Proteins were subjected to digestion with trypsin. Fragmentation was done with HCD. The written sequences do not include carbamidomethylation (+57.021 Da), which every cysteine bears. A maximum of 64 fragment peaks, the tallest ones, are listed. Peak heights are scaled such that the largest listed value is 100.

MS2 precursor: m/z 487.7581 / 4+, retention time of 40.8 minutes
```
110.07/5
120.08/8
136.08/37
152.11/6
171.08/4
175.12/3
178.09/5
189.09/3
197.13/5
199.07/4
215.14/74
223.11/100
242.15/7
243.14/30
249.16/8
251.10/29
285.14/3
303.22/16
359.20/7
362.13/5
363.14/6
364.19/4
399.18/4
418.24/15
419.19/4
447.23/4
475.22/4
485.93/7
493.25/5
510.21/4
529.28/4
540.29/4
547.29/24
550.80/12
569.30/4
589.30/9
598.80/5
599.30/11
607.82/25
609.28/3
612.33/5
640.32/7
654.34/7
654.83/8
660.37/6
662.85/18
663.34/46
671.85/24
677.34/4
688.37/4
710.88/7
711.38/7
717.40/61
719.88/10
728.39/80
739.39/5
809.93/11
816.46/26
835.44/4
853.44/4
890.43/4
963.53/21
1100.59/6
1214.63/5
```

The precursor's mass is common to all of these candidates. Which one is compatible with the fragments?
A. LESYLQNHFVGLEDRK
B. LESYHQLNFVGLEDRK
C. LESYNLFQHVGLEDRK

Choice A (LESYLQNHFVGLEDRK).

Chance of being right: 0.99
Assignments:
110.07 H immonium
120.08 F immonium
136.08 Y immonium
152.11 y2++
215.14 a2
223.11 int. SY-CO
242.15 int. LQ
243.14 b2
251.10 int. SY
285.14 int. HF
303.22 y2
359.20 y6++
364.19 int. SYL
399.18 int. NHF
418.24 y3
475.22 b4-H2O
485.93 y12+++
493.25 int. LQNH
529.28 y4-H2O
540.29 y13+++
547.29 y4
550.80 y9++
569.30 y14+++
599.30 y10-NH3++
607.82 y10++
660.37 y5
662.85 y11-H2O++
663.34 y11-NH3++
671.85 y11++
717.40 y6
719.88 y12-NH3++
728.39 y12++
809.93 y13++
816.46 y7
853.44 y14++
963.53 y8
1100.59 y9
1214.63 y10